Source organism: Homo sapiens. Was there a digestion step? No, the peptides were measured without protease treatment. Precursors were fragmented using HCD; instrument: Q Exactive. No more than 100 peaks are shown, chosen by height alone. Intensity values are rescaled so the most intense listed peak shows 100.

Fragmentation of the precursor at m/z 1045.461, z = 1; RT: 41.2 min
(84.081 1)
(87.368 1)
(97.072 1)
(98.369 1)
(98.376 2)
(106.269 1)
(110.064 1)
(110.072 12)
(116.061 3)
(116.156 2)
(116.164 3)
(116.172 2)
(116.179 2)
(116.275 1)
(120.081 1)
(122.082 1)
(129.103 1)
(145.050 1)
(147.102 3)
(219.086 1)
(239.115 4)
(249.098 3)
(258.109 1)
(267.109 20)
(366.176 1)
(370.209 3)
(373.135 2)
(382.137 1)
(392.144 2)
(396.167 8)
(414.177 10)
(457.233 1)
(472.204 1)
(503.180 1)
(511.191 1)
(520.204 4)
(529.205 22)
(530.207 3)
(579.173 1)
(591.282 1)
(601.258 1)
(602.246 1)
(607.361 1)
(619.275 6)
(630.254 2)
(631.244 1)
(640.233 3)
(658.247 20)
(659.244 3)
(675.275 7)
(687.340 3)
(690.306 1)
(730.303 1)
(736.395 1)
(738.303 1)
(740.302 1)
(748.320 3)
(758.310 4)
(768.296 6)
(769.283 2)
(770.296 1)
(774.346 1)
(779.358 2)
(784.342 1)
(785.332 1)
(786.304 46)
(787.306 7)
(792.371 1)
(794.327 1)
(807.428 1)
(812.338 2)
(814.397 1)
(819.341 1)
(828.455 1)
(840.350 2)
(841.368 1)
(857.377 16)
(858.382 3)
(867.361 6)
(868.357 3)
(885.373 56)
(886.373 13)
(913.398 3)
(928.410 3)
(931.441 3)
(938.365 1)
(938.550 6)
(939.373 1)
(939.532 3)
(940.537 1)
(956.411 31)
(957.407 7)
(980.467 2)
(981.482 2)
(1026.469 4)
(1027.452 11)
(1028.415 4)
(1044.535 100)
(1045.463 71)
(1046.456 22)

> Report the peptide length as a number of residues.
Residue count: 9.

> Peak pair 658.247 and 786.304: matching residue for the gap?
Gap of 128.057 observed, consistent with residue mass 128.059 for glutamine (Q).

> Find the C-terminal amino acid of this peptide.
A (alanine).

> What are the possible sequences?
1) HEFDEQVAA (confident)

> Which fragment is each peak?
110.072 imm. H; 120.081 imm. F; 239.115 a2; 258.109 internal-EQ; 267.109 b2; 370.209 y4-18; 373.135 internal-DEQ; 392.144 internal-EFD; 414.177 b3; 472.204 internal-DEQV; 511.191 b4-18; 520.204 internal-FDEQ; 529.205 b4; 530.207 b4 iso1; 630.254 a5; 640.233 b5-18; 658.247 b5; 659.244 b5 iso1; 758.310 a6; 768.296 b6-18; 769.283 b6-17; 779.358 y7; 786.304 b6; 787.306 b6 iso1; 857.377 a7; 858.382 a7 iso1; 867.361 b7-18; 868.357 b7-18 iso1; 885.373 b7; 886.373 b7 iso1; 928.410 a8; 956.411 b8; 957.407 b8 iso1; 1027.452 precursor-18; 1045.463 precursor

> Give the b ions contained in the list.
b2, b3, b4, b5, b6, b7 and b8.

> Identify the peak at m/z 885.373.
m/z 885.373 is labelled b7, which refers to the first 7 residues (HEFDEQV), charge 1+.

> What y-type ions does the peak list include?
y7.

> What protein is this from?
E3 ubiquitin-protein ligase HERC2 (HERC2, O95714), residues 4640 to 4648.